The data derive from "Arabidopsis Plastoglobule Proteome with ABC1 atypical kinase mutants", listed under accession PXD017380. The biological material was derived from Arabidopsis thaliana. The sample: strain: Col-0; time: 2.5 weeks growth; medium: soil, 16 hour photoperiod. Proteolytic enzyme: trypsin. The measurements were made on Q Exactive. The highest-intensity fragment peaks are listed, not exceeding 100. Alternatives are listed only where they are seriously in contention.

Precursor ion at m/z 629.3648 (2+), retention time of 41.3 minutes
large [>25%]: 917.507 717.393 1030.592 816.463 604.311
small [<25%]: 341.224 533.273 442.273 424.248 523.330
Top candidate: NLLTVIAGTAER
Reliability: confident
Chemical formula: C54H96N16O18
Calculated monoisotopic mass: 1256.7089 Da
Precursor error: +4.9 ppm
Intensity explained: 100%
Bonds covered: 6 of 11
Observed mass: 1256.715 Da
Assignments: 341.224 b(3); 424.248 b(4)-H2O; 442.273 b(4); 523.330 b(5)-H2O; 533.273 y(5); 604.311 y(6); 717.393 y(7); 816.463 y(8); 917.507 y(9); 1030.592 y(10)